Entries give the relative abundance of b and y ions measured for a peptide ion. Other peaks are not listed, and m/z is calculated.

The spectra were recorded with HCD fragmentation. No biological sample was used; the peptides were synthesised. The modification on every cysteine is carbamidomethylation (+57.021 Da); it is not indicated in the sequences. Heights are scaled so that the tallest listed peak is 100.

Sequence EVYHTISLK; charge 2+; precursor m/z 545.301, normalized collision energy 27
• 147.113 35 <y_1>
• 229.118 33 <b_2>
• 260.197 10 <y_2>
• 347.229 18 <y_3>
• 349.713 27 <y_6++>
• 392.182 3 <b_3>
• 431.245 100 <y_7++>
• 460.313 11 <y_4>
• 480.779 21 <y_8++>
• 529.241 11 <b_4>
• 561.361 49 <y_5>
• 630.288 8 <b_5>
• 698.420 55 <y_6>
• 830.404 12 <b_7>
• 861.483 87 <y_7>
• 943.488 8 <b_8>
• 960.551 2 <y_8>

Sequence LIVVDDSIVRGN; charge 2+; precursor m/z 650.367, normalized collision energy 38
• 133.061 1 <y_1>
• 227.175 100 <b_2>
• 326.244 19 <b_3>
• 346.183 8 <y_3>
• 425.312 1 <b_4>
• 445.252 9 <y_4>
• 558.336 5 <y_5>
• 645.368 37 <y_6>
• 742.398 1 <b_7>
• 760.395 29 <y_7>
• 875.422 45 <y_8>
• 974.490 44 <y_9>
• 1073.559 41 <y_10>
• 1186.643 2 <y_11>

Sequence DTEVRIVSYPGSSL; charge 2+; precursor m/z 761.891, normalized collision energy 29
• 132.102 4 <y_1>
• 217.082 1 <b_2>
• 219.134 16 <y_2>
• 306.166 4 <y_3>
• 346.124 2 <b_3>
• 363.187 1 <y_4>
• 445.193 1 <b_4>
• 450.743 1 <b_8++>
• 460.240 100 <y_5>
• 532.275 1 <b_9++>
• 580.801 1 <b_10++>
• 601.294 4 <b_5>
• 609.312 1 <b_11++>
• 623.304 8 <y_6>
• 652.828 1 <b_12++>
• 696.344 1 <b_13++>
• 710.336 1 <y_7>
• 714.378 4 <b_6>
• 813.446 20 <b_7>
• 900.479 15 <b_8>
• 1063.542 97 <b_9>
• 1078.589 2 <y_10>
• 1177.658 2 <y_11>
• 1217.616 9 <b_11>
• 1304.648 11 <b_12>
• 1306.700 1 <y_12>
• 1391.680 1 <b_13>

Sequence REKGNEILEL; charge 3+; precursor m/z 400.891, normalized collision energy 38
• 132.102 100 <y_1>
• 286.151 30 <b_2>
• 357.680 28 <b_6++>
• 414.222 25 <b_7++>
• 471.267 19 <b_4>
• 585.310 32 <b_5>
• 827.437 32 <b_7>

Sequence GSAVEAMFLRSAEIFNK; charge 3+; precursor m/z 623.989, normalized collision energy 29
• 131.081 1 <y_2++>
• 145.061 4 <b_2>
• 147.113 8 <y_1>
• 216.098 8 <b_3>
• 261.156 10 <y_2>
• 261.158 10 <y_4++>
• 315.166 5 <b_4>
• 408.224 7 <y_3>
• 444.209 2 <b_5>
• 482.764 2 <y_8++>
• 515.246 1 <b_6>
• 521.308 3 <y_4>
• 539.306 2 <y_9++>
• 612.840 9 <y_10++>
• 650.351 2 <y_5>
• 678.361 14 <y_11++>
• 713.879 40 <y_12++>
• 721.388 2 <y_6>
• 778.401 100 <y_13++>
• 808.420 3 <y_7>
• 827.935 36 <y_14++>
• 863.453 17 <y_15++>
• 906.439 2 <b_9>
• 964.521 2 <y_8>

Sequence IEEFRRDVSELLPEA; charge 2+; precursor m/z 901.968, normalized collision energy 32
• 219.098 4 <y_2>
• 243.134 5 <b_2>
• 316.150 100 <y_3>
• 372.177 1 <b_3>
• 429.234 14 <y_4>
• 473.741 20 <b_7++>
• 523.275 2 <b_8++>
• 542.318 3 <y_5>
• 566.791 6 <b_9++>
• 631.312 67 <b_10++>
• 642.849 2 <y_11++>
• 675.346 7 <b_5>
• 687.854 57 <b_11++>
• 716.383 34 <y_12++>
• 744.396 100 <b_12++>
• 780.904 35 <y_13++>
• 792.923 7 <b_13++>
• 831.447 3 <b_6>
• 845.426 2 <y_14++>
• 857.444 49 <b_14++>
• 857.461 49 <y_8>
• 946.474 9 <b_7>
• 1045.542 1 <b_8>
• 1128.589 4 <y_10>
• 1261.617 2 <b_10>
• 1374.701 2 <b_11>
• 1487.785 6 <b_12>

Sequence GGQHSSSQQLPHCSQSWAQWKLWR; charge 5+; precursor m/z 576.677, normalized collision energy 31
• 115.050 12 <b_2>
• 175.119 28 <y_1>
• 321.136 12 <b_7++>
• 361.198 23 <y_2>
• 380.168 15 <b_4>
• 385.165 16 <b_8++>
• 394.732 13 <y_5++>
• 449.194 23 <b_9++>
• 458.761 5 <y_6++>
• 467.200 18 <b_5>
• 474.282 58 <y_3>
• 494.280 30 <y_7++>
• 505.736 4 <b_10++>
• 554.232 25 <b_6>
• 587.319 23 <y_8++>
• 591.619 69 <y_13+++>
• 602.377 50 <y_4>
• 623.970 100 <y_14+++>
• 630.835 44 <y_9++>
• 641.264 25 <b_7>
• 661.665 13 <y_15+++>
• 694.865 6 <y_10++>
• 738.381 16 <y_11++>
• 746.323 4 <b_14++>
• 769.322 18 <b_8>
• 788.457 56 <y_5>
• 818.396 39 <y_12++>
• 886.926 25 <y_13++>
• 897.381 18 <b_9>
• 916.515 30 <y_6>
• 922.442 3 <y_22+++>
• 935.452 45 <y_14++>
• 987.552 31 <y_7>
• 1010.465 7 <b_10>
• 1173.632 7 <y_8>
• 1260.664 6 <y_9>

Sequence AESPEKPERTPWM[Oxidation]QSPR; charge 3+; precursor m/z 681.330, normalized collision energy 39
• 175.119 22 <y_1>
• 201.087 100 <b_2>
• 272.172 19 <y_2>
• 288.119 14 <b_3>
• 359.204 12 <y_3>
• 487.262 16 <y_4>
• 587.793 7 <y_9++>
• 634.298 7 <y_5>
• 700.841 90 <y_11++>
• 764.888 35 <y_12++>
• 829.409 21 <y_13++>
• 877.936 11 <y_14++>
• 917.430 8 <y_7>
• 921.452 12 <y_15++>

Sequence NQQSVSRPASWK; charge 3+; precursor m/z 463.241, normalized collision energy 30
• 147.113 31 <y_1>
• 243.109 20 <b_2>
• 294.661 3 <y_5++>
• 333.192 11 <y_2>
• 371.167 3 <b_3>
• 372.711 6 <y_6++>
• 416.227 62 <y_7++>
• 420.224 7 <y_3>
• 465.761 30 <y_8++>
• 491.261 3 <y_4>
• 509.277 100 <y_9++>
• 573.307 42 <y_10++>
• 588.314 24 <y_5>
• 637.336 4 <y_11++>
• 744.415 1 <y_6>
• 831.447 16 <y_7>
• 930.516 7 <y_8>
• 1017.548 8 <y_9>

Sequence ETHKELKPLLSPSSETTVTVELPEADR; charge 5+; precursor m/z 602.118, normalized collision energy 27
• 175.119 7 <y_1>
• 209.103 2 <b_5+++>
• 290.146 1 <y_2>
• 294.143 64 <y_5++>
• 350.685 6 <y_6++>
• 361.183 10 <y_3>
• 487.608 2 <b_13+++>
• 490.226 13 <y_4>
• 496.251 2 <b_4>
• 515.264 2 <y_9++>
• 587.278 100 <y_5>
• 593.316 12 <b_16+++>
• 595.351 4 <b_10++>
• 615.322 8 <y_11++>
• 638.867 10 <b_11++>
• 693.704 8 <b_19+++>
• 700.362 12 <y_6>
• 730.909 8 <b_13++>
• 738.378 3 <b_6>
• 774.425 5 <b_14++>
• 829.405 19 <y_7>
• 838.946 11 <b_15++>
• 866.473 3 <b_7>
• 880.476 7 <y_24+++>
• 889.470 5 <b_16++>
• 928.473 5 <y_8>
• 939.994 7 <b_17++>
• 989.528 7 <b_18++>
• 1029.521 6 <y_9>
• 1040.052 4 <b_19++>
• 1154.108 2 <b_21++>

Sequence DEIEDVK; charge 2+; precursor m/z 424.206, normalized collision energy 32
• 147.113 47 <y_1>
• 245.077 82 <b_2>
• 246.181 100 <y_2>
• 302.171 2 <y_5++>
• 358.161 61 <b_3>
• 361.208 34 <y_3>
• 487.203 1 <b_4>
• 490.251 61 <y_4>
• 603.335 86 <y_5>
• 732.377 3 <y_6>

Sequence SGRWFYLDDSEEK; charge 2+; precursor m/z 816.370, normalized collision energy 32
• 147.113 72 <y_1>
• 276.155 77 <y_2>
• 301.162 20 <b_3>
• 492.230 66 <y_4>
• 607.257 43 <y_5>
• 634.310 33 <b_5>
• 797.373 39 <b_6>
• 910.457 36 <b_7>
• 998.431 18 <y_8>
• 1025.484 83 <b_8>
• 1140.511 100 <b_9>
• 1227.543 33 <b_10>
• 1356.585 66 <b_11>
• 1485.628 50 <b_12>

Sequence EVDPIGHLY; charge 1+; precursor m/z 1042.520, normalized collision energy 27
• 295.165 2 <y_2>
• 344.145 2 <b_3>
• 432.224 31 <y_3>
• 441.198 2 <b_4>
• 489.246 44 <y_4>
• 554.282 2 <b_5>
• 602.330 4 <y_5>
• 611.304 8 <b_6>
• 699.382 100 <y_6>
• 748.362 73 <b_7>
• 814.409 19 <y_7>
• 861.446 75 <b_8>
• 913.478 2 <y_8>

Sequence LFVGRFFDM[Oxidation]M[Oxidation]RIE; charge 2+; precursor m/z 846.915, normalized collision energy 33
• 148.060 4 <y_1>
• 261.160 43 <b_2>
• 360.228 5 <b_3>
• 417.246 12 <y_3>
• 417.250 12 <b_4>
• 564.281 3 <y_4>
• 573.351 11 <b_5>
• 667.305 1 <y_10++>
• 711.316 17 <y_5>
• 716.839 10 <y_11++>
• 716.847 10 <b_11++>
• 720.419 3 <b_6>
• 773.389 4 <b_12++>
• 867.488 7 <b_7>
• 973.412 2 <y_7>
• 982.515 100 <b_8>
• 1129.550 2 <b_9>